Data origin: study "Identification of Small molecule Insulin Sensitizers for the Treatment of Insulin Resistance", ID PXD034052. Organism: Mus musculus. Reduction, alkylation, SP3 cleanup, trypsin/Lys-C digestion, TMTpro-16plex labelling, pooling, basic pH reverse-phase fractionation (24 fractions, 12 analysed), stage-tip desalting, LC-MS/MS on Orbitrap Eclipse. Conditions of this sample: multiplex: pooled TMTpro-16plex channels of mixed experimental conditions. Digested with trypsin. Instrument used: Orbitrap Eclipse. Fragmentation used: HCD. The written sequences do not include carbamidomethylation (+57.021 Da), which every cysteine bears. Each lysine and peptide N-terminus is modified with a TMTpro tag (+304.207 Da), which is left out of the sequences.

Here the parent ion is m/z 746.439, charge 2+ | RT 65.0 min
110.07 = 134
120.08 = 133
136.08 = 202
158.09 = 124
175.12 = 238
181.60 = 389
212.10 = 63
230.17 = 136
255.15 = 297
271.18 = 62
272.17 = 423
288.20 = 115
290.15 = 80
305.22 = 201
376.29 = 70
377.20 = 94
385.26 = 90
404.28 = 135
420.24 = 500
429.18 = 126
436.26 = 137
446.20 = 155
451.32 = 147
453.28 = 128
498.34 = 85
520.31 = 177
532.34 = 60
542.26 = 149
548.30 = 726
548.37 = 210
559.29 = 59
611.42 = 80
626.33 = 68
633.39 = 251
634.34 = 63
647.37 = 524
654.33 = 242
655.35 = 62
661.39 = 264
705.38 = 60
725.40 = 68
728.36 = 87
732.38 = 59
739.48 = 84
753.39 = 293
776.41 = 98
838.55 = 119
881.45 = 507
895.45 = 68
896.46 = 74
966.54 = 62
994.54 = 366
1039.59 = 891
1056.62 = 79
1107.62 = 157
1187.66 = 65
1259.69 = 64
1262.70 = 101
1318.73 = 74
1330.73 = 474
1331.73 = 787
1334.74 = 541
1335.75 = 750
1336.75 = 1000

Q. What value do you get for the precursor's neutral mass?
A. Take the m/z, subtract 1.00728, multiply what remains by 2, and you get 1490.863 Da.

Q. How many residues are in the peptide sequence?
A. The peptide is 9 residues long.

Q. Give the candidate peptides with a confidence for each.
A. MW(diox)VQLLIPR (90%)

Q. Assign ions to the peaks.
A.
mz,ion
1039.59,y8-NH3
881.45,b4
272.17,y2
994.54,b5
255.15,y2-NH3
753.39,b3
654.33,b2
175.12,y1
305.22,whole tag
520.31,y8-NH3^2+
1107.62,b6
446.20,int W(diox)VQ
436.26,b1
158.09,y1-NH3
838.55,y7
385.26,y3
498.34,y4
739.48,y6
611.42,y5
1056.62,y8
626.33,a2
725.40,a3
966.54,a5
559.29,int W(diox)VQL